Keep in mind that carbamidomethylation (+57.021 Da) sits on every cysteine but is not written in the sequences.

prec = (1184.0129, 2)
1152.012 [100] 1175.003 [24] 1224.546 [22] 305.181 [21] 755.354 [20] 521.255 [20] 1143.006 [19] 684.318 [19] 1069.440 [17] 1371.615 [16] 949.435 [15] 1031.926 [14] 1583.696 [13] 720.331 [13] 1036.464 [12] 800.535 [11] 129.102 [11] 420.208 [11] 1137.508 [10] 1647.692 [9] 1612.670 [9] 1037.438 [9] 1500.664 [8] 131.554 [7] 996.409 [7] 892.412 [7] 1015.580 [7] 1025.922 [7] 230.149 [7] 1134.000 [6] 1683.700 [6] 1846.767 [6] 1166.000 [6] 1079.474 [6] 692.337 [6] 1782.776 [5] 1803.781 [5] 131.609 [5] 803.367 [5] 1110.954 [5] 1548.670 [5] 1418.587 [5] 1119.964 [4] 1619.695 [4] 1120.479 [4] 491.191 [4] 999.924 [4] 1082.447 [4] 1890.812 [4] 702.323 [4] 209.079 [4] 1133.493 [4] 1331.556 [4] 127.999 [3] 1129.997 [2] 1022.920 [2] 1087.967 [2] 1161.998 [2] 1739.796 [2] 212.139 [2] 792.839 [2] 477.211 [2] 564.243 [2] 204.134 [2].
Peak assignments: y1-H2O at 129.102, y2 at 204.134, b2-H2O at 212.139, b2 at 230.149, y3 at 305.181, y4 at 420.208, b4 at 477.211, y5 at 521.255, b5 at 564.243, y6 at 684.318, a7 at 692.337, b7-H2O at 702.323, b7 at 720.331, y7 at 755.354, b8-CH4SO at 803.367, y8 at 892.412, y9 at 949.435, b9 at 996.409, b19-H2O(2+) at 1022.920, y19(2+) at 1025.922, b19(2+) at 1031.926, y10 at 1036.464, y20-CH4SO(2+) at 1037.438, y20(2+) at 1069.440, b10-CH4SO at 1079.474, b20(2+) at 1082.447, b21(2+) at 1110.954, y11-NH3 at 1120.479, y21(2+) at 1133.493, y21(2+)+i at 1134.000, y11 at 1137.508, precursor-CH4SO(2+) at 1152.012, precursor-H2O(2+) at 1175.003, y12 at 1224.546, b12 at 1331.556, y13 at 1371.615, b13 at 1418.587, y14 at 1500.664, b15-CH4SO at 1548.670, y15-CH4SO at 1583.696, b15 at 1612.670, y15 at 1647.692, b16 at 1683.700, b17-CH4SO at 1782.776, y17 at 1803.781, b17 at 1846.767, y18 at 1890.812
Proposed sequence: TKSCSGVM[Oxidation]EFSTSGHAYTDTGK
Confidence: 99%
Molecular formula: C97H151N27O38S2
Backbone bonds with an ion: 20 of 21
Order not shown by the fragments: G6-V7

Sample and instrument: Taxonomy: Homo sapiens. Digestion: trypsin. MS instrument: Q Exactive | fragmentation: HCD.